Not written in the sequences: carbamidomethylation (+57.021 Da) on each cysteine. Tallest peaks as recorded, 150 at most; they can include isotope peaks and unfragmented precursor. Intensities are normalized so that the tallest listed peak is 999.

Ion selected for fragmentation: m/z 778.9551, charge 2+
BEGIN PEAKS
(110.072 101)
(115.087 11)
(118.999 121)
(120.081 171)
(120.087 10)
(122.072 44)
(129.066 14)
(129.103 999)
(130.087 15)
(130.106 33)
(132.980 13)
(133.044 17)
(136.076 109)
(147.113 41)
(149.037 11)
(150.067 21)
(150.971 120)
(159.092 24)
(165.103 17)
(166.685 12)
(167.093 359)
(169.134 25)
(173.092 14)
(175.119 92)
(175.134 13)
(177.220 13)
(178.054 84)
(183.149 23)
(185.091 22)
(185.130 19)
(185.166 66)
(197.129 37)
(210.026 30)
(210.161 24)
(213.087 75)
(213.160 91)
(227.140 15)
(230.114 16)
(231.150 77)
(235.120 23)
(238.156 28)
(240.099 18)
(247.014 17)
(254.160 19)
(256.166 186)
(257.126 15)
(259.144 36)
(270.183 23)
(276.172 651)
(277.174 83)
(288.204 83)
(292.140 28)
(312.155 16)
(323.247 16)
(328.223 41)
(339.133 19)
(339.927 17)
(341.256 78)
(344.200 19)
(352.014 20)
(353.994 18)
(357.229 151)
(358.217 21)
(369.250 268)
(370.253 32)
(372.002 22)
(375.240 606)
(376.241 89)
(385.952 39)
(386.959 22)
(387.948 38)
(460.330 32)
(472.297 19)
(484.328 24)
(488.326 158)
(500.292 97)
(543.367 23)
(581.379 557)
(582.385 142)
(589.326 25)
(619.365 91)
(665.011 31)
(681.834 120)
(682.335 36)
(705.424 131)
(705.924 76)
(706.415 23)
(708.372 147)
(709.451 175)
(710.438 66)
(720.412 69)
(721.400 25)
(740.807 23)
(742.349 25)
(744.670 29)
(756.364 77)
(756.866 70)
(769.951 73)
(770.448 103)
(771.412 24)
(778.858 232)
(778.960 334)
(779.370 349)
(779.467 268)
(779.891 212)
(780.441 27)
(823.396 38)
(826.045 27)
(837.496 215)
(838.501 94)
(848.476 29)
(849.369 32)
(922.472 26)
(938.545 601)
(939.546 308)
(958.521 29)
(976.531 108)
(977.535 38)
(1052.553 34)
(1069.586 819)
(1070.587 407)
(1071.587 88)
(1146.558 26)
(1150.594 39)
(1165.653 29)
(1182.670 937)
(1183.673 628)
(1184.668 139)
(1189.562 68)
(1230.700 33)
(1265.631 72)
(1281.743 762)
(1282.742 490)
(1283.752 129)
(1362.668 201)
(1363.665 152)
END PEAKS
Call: FKVLMTQQPRPVL - 99%
Modified residues: none
Chemical formula: C72H121N19O17S
Calculated mass: 1555.8909 Da
Precursor error: +3.1 ppm
Backbone bonds with an ion: 10 of 12
Protein: H/ACA ribonucleoprotein complex subunit 3 (NOP10, Q9NPE3)
Protein positions: 52-64
Species: Homo sapiens
Order not fixed by the main ion series: P11-L13
Interpreted peaks:
- 328.223: y3 +PVL
- 484.328: y4 +R
- 581.379: y5 +P
- 837.496: y7 +QQ
- 938.545: y8 +T
- 1069.586: y9 +M
- 1182.670: y10 +L
- 1281.743: y11 +V
- 705.424: y12²⁺ +K
- 276.172: b2 +FK
- 375.240: b3 +V
- 488.326: b4 +L
- 619.365: b5 +M
- 720.412: b6 +T
- 848.476: b7 +Q
- 976.531: b8 +Q
- 213.160: y2-H2O
- 1052.553: y9-NH3
- 1165.653: y10-NH3
- 259.144: b2-NH3
- 357.229: b3-H2O
- 358.217: b3-NH3
- 958.521: b8-H2O
- 460.330: a4
- 769.951: p-H2O²⁺
- 770.448: p-NH3²⁺
- 778.960: p²⁺
- 169.134: internal PV-CO
- 197.129: internal PV
- 230.114: internal TQ
- 254.160: internal PR
- 257.126: internal QQ
- 341.256: internal KVL
- 344.200: internal VLM
- 472.297: internal KVLM
- 120.081: Imm-F
- 277.174: b2 isotope
- 376.241: b3 isotope
- 582.385: y5 isotope
- 705.924: y12²⁺ isotope
- 779.467: p²⁺ isotope
- 838.501: y7 isotope
- 939.546: y8 isotope
- 977.535: b8 isotope
- 1070.587: y9 isotope
- 1071.587: y9 2nd isotope
- 1183.673: y10 isotope
- 1184.668: y10 2nd isotope
- 1282.742: y11 isotope
- 1283.752: y11 2nd isotope

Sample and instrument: Sample source (organism): Homo sapiens. Recorded for this sample: treatment: SP1 motif DNA; method: label-free; reduction/alkylation: DTT and iodoacetamide. Peptides were fragmented with HCD.